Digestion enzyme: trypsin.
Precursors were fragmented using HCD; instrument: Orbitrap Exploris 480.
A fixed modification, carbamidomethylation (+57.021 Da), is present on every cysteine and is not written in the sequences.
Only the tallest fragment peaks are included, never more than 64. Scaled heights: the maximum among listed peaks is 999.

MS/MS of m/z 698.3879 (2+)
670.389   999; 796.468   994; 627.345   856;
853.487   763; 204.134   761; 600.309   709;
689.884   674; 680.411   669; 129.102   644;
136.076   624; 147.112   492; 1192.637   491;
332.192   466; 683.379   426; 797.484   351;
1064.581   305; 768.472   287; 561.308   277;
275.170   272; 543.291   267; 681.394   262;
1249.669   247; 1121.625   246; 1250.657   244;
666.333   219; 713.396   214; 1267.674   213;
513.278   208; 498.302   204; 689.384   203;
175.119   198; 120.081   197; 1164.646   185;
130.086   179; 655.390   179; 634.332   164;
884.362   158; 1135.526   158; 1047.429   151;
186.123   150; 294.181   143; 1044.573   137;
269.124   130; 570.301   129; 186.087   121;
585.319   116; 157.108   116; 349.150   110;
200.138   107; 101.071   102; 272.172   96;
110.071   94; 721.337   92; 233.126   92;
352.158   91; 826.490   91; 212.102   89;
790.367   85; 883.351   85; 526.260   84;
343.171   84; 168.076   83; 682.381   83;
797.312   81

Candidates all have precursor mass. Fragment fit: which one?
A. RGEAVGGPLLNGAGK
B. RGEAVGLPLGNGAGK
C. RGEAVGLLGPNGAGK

C
Matched b and y ion counts: 13 for A, 15 for B and 19 for C.

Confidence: confident
Annotation:
mz,ion
129.102,y1-H2O+
130.086,y1-NH3+
147.112,y1+
186.087,GAG internal
186.123,y2-H2O+
204.134,y2+
212.102,PN internal
269.124,GPN internal
275.170,y3+
332.192,y4+
343.171,b3+
513.278,b5+
526.260,y6-NH3+
543.291,y6+
561.308,b12++
570.301,b6+
600.309,y7+
655.390,a7+
683.379,b7+
689.384,p-H2O++
689.884,p-NH3++
713.396,y8+
768.472,a8+
796.468,b8+
826.490,y9+
853.487,b9+
1064.581,b11+
1121.625,b12+
1164.646,y13-H2O+
1192.637,b13+
1249.669,b14+